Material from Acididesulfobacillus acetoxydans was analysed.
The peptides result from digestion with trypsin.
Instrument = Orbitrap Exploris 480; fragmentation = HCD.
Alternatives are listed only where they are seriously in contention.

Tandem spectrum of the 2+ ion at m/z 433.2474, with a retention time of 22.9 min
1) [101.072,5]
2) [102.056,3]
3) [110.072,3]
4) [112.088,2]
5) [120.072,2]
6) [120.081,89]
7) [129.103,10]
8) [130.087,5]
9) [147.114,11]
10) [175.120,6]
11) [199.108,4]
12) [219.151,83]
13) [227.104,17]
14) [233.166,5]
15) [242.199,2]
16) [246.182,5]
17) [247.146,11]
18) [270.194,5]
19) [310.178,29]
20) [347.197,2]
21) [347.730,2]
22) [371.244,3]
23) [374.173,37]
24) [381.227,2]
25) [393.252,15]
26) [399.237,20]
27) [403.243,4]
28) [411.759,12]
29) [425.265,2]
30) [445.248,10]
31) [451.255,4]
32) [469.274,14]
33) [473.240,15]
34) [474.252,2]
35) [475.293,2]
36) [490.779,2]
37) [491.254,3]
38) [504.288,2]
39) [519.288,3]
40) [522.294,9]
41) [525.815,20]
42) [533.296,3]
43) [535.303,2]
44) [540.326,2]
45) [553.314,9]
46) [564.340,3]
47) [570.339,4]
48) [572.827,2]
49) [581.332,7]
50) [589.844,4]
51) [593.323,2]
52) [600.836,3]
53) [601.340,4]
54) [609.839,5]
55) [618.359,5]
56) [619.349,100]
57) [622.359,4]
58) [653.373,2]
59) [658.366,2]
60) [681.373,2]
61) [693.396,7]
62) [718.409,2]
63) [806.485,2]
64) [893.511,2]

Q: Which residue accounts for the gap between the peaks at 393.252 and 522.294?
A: That is a gap of 129.042, so it matches glutamate (E) (residue mass 129.043).

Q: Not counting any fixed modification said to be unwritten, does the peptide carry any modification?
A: No, nothing to report.

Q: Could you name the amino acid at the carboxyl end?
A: Lysine (K)

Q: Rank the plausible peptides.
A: FVPEFVK
Assignment confidence: 0.99
Could also be: nothing close

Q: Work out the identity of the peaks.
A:
Imm-E: 102.06
Imm-F: 120.08
y1-H2O: 129.10
y1-NH3: 130.09
y1: 147.11
PE-CO internal: 199.11
a2: 219.15
PE internal: 227.10
y2: 246.18
b2: 247.15
y5++: 310.18
PEF internal: 374.17
y3: 393.25
a4: 445.25
b4: 473.24
y4-H2O: 504.29
y4: 522.29
y5-H2O: 601.34
y5: 619.35
Looks chimeric with: LFGSSLAFKAEK [z=3] - y3 347.20, y4 475.29, y5 622.36, y6 693.40, y7 806.49, y8 893.51